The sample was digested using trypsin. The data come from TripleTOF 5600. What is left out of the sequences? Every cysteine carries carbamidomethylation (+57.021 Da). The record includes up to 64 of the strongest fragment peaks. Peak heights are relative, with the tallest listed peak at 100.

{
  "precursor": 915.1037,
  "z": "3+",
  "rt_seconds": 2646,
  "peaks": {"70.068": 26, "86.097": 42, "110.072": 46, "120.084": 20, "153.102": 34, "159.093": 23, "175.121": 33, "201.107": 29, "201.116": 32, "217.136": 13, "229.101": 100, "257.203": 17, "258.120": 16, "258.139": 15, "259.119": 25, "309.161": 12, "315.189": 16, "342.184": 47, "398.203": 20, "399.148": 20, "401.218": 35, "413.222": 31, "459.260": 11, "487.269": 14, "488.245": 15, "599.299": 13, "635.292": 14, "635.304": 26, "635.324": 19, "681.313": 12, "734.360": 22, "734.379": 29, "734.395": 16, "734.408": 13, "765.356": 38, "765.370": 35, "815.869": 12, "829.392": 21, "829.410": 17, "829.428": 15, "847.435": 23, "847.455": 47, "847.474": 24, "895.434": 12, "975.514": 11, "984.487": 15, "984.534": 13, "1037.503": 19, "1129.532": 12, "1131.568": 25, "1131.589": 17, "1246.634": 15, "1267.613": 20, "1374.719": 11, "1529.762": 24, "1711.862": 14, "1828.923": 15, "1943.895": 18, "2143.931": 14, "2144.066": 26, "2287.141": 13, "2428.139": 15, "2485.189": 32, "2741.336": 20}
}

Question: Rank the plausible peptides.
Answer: WAPMLAEGSGLTPGEDFHLVFSPER
Confidence in the match: 0.99

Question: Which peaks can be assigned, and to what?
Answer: 342.18 int PML, 110.07 Imm-H, 86.10 Imm-L/I, 401.22 y3, 765.37 y13²⁺, 175.12 y1, 413.22 int APML, 734.38 y6, 201.11 y3²⁺, 70.07 Imm-P, 847.47 y7, 1529.76 y13, 159.09 Imm-W, 120.08 Imm-F, 635.32 y5, 1037.50 y19²⁺, 829.41 y23³⁺, 1131.59 y9, 258.12 b2, 1246.63 y10, 488.25 y4, 984.53 y8, 599.30 b5, 309.16 y5-H2O²⁺